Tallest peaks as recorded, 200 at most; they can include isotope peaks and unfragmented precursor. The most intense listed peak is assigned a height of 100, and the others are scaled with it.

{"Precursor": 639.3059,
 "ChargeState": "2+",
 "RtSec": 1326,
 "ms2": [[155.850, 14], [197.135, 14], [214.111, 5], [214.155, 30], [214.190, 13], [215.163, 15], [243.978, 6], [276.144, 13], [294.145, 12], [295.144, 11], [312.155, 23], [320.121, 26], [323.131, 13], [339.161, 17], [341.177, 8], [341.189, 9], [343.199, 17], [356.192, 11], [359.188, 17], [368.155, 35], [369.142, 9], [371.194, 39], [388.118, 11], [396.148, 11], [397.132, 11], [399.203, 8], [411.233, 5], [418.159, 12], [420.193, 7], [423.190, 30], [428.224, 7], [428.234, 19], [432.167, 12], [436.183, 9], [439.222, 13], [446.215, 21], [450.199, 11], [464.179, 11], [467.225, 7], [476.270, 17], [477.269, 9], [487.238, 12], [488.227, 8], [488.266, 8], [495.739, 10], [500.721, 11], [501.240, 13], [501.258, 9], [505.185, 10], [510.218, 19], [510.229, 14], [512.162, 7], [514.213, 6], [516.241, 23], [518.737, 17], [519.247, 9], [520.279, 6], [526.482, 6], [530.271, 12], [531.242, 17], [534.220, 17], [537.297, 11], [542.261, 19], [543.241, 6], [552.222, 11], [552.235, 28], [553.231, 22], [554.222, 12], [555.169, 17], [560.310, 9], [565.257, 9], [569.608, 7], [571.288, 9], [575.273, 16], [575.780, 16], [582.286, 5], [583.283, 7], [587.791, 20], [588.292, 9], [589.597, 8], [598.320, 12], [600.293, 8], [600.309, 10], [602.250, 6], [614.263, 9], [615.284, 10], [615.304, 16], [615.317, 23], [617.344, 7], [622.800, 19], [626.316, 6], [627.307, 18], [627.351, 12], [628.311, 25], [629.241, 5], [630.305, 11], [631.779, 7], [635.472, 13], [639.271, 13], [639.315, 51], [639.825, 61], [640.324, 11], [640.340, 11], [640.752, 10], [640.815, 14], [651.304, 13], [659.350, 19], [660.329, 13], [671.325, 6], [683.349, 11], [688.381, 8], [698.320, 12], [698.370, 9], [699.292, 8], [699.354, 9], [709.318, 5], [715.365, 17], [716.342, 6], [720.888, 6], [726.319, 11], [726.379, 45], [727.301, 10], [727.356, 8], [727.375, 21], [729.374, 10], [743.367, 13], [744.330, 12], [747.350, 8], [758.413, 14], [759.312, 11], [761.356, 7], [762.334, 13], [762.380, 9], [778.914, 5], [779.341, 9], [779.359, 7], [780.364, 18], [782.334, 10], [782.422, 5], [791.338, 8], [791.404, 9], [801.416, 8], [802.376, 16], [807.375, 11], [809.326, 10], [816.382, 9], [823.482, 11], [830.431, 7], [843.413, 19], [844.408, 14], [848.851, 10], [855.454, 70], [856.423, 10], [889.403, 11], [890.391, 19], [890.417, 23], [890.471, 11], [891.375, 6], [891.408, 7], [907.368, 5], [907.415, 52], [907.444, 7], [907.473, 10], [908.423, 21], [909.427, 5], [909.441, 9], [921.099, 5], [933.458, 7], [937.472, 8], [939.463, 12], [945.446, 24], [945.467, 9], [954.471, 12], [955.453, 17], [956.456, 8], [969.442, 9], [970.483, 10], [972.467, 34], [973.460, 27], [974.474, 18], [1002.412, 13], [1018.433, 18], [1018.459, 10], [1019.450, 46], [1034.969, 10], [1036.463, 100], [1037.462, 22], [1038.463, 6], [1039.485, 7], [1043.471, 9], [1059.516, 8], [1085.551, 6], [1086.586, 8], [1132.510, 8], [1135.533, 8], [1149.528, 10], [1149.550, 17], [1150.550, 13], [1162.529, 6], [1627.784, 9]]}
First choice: [Carbamidomethyl]-ALEQQVEEM[Oxidation]K, probability 90%
Molecular formula: C52H88N14O21S; Cleavages seen: 8 of 9; Source protein: Myosin-9 (MYH9, P35579); Taxon: Homo sapiens; Neutral mass: 1276.597 Da
Peak identities: 214.155 [a2+] | 294.145 [y2+] | 343.199 [a3+] | 356.192 [internal QQV] | 371.194 [b3+] | 423.190 [y3+] | 510.218 [y8-NH3++] | 518.737 [y8++] | 534.220 [y4-H2O+] | 552.235 [y4+] | 575.273 [y9++] | 575.780 [y9++ M+1] | 627.307 [b5+] | 630.305 [precursor-H2O++] | 651.304 [y5+] | 715.365 [y6-CH4SO+] | 726.379 [b6+] | 761.356 [y6-H2O+] | 762.334 [y6-NH3+] | 779.359 [y6+] | 889.403 [y7-H2O+] | 890.391 [y7-NH3+] | 907.415 [y7+] | 908.423 [y7+ M+1] | 909.427 [y7+ M+2] | 972.467 [y8-CH4SO+] | 1018.459 [y8-H2O+] | 1019.450 [y8-NH3+] | 1036.463 [y8+] | 1037.462 [y8+ M+1] | 1038.463 [y8+ M+2] | 1085.551 [y9-CH4SO+] | 1132.510 [y9-NH3+] | 1149.550 [y9+] | 1150.550 [y9+ M+1]

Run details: Material from Homo sapiens was analysed. Experimental condition: strain: FreeStyle 293-F; material: cells; treatment: glucagon (1-29); dose: 1 µM; time: 10 min. The proteins were cleaved with trypsin.